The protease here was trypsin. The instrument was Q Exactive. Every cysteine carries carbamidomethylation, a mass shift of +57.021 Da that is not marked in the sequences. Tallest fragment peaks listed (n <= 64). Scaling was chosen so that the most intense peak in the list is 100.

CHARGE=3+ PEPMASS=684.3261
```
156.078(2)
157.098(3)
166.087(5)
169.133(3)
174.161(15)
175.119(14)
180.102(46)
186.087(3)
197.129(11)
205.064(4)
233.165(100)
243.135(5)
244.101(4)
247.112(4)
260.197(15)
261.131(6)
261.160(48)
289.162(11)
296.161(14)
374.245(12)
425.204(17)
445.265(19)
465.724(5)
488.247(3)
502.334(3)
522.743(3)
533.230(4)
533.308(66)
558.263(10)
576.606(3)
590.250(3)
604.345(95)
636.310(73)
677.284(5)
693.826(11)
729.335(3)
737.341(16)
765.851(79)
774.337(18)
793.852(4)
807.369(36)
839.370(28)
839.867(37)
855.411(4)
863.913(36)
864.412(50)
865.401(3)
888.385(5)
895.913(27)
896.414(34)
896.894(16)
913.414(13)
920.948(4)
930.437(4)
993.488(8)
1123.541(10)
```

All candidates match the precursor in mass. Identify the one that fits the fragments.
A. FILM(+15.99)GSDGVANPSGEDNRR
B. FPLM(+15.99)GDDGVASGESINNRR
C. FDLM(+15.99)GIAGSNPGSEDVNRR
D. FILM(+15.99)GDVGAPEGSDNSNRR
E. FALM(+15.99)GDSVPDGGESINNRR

Answer: A

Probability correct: 99%
Matched peaks: 233.17 a2 | 765.85 y15^2+ | 636.31 y12^2+ | 864.41 y17-CH4SO^2+ isotope | 261.16 b2 | 839.87 y16^2+ isotope | 863.91 y17-CH4SO^2+ | 807.37 y16-CH4SO^2+ | 896.41 y17^2+ isotope | 839.37 y16^2+ | 895.91 y17^2+ | 445.27 y3 | 737.34 y14^2+ | 175.12 y1 | 913.41 y8-NH3 | 374.25 b3 | 693.83 y13^2+ | 558.26 y10^2+ | 465.72 y8^2+ | 930.44 y8 | 205.06 internal-M(+15.99)G | 522.74 y9^2+ | 157.10 internal-GV | 729.34 y6-NH3 | 186.09 internal-AN